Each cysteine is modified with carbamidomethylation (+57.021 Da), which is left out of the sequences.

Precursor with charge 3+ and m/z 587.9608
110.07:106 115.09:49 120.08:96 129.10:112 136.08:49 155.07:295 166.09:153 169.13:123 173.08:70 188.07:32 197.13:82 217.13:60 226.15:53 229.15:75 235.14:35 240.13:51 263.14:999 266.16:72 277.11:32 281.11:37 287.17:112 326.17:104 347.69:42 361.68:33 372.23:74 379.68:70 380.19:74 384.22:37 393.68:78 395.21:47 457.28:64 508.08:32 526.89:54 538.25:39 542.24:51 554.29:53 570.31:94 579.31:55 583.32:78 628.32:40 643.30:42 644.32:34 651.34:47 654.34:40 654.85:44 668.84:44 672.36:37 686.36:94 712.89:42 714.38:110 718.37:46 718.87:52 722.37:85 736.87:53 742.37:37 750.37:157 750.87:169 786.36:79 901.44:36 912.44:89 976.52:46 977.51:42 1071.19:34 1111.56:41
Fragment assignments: 110.07 = immonium H, 120.08 = immonium F, 136.08 = immonium Y, 166.09 = y1, 263.14 = y2, 266.16 = b2, 326.17 = internal PVE, 393.68 = b6(2+), 395.21 = b3, 542.24 = b4, 714.38 = internal PKYPVE, 722.37 = b6-64, 750.37 = b12(2+), 750.87 = b12(2+) M+1, 786.36 = b6, 976.52 = y8
Ranked matches:
1) HKEM[+15.9949]PFPKYPVEPF - 90%
Formula: C85H120N18O21S
Calculated monoisotopic mass: 1760.8596 Da
Bonds covered: 6 of 13
Taxon: Bos taurus
Observed mass: 1760.861 Da
Order not shown by the fragments: H1-K2, P5-F6, P7-E12

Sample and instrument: Taxonomy: Homo sapiens. Recorded for this sample: material: sperm; extract: acid-extracted protamines, gel bands of protamine 1 and 2. The digest was prepared with chymotrypsin. Spectrometer: Orbitrap Fusion Lumos.